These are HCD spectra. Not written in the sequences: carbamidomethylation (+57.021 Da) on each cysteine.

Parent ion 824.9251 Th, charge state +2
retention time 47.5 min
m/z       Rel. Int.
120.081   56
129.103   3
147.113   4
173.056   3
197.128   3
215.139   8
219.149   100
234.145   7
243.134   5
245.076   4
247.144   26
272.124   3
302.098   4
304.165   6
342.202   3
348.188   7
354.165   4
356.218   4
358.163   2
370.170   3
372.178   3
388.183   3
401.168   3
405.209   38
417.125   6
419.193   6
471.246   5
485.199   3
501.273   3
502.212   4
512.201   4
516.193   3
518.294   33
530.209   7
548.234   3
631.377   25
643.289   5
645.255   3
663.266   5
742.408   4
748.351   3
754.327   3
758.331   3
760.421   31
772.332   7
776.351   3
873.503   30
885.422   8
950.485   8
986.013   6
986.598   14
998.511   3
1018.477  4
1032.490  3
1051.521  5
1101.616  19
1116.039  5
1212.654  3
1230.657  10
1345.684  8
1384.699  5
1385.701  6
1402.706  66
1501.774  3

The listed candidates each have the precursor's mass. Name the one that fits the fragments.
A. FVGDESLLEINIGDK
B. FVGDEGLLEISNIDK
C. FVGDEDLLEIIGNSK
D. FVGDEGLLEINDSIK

Option: C; peptide: FVGDEDLLEIIGNSK.

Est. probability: 99%
Annotated peaks:
mz,ion
147.113,y1+
234.145,y2+
348.188,y3+
405.209,y4+
518.294,y5+
631.377,y6+
760.421,y7+
873.503,y8+
1101.616,y10+
1230.657,y11+
1345.684,y12+
1402.706,y13+
1501.774,y14+
247.144,b2+
304.165,b3+
419.193,b4+
548.234,b5+
663.266,b6+
776.351,b7+
1018.477,b9+
129.103,y1-H2O+
388.183,y4-NH3+
742.408,y7-H2O+
1212.654,y11-H2O+
1384.699,y13-H2O+
645.255,b6-H2O+
758.331,b7-H2O+
219.149,a2+
748.351,a7+
173.056,internal-GD
215.139,internal-LE-CO
243.134,internal-LE
245.076,internal-DE
272.124,internal-VGD
302.098,internal-GDE
342.202,internal-DLL
356.218,internal-LLE
358.163,internal-EDL
401.168,internal-VGDE
417.125,internal-GDED
471.246,internal-EDLL
120.081,F immonium
1385.701,y13-H2O+ isotope